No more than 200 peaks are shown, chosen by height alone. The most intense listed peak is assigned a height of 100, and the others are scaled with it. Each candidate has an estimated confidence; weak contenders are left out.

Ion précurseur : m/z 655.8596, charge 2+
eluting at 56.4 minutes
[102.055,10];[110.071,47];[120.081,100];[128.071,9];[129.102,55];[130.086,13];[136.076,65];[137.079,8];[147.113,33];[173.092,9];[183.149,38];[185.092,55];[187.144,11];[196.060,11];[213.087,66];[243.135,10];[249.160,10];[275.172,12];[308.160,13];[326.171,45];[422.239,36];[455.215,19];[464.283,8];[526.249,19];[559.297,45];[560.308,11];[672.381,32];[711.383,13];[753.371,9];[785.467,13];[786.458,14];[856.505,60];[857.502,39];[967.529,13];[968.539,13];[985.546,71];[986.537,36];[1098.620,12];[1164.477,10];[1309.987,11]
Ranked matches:
1. DPIEAILHFGAK: 0.99
Modified residues: none | Molecular formula: C61H95N15O17 | Observed mass: 1309.705 Da | Residues whose order the peaks leave open: D1-P2, G10-A11
Peak labels: 102.055 [imm E], 110.071 [imm H], 120.081 [imm F], 129.102 [y1-H2O], 130.086 [y1-NH3], 147.113 [y1], 185.092 [a2], 213.087 [b2], 243.135 [int(IE)], 275.172 [y3], 308.160 [b3-H2O], 326.171 [b3], 422.239 [y4], 455.215 [b4], 526.249 [b5], 559.297 [y5], 560.308 [y5 isotope], 672.381 [y6], 785.467 [y7], 856.505 [y8], 857.502 [y8 isotope], 967.529 [y9-H2O], 968.539 [y9-H2O isotope], 985.546 [y9], 986.537 [y9 isotope], 1098.620 [y10]

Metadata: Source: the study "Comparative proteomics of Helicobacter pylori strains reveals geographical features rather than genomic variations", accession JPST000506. Experimental condition: organism: Helicobacter pylori. Proteins were proteolysed with trypsin.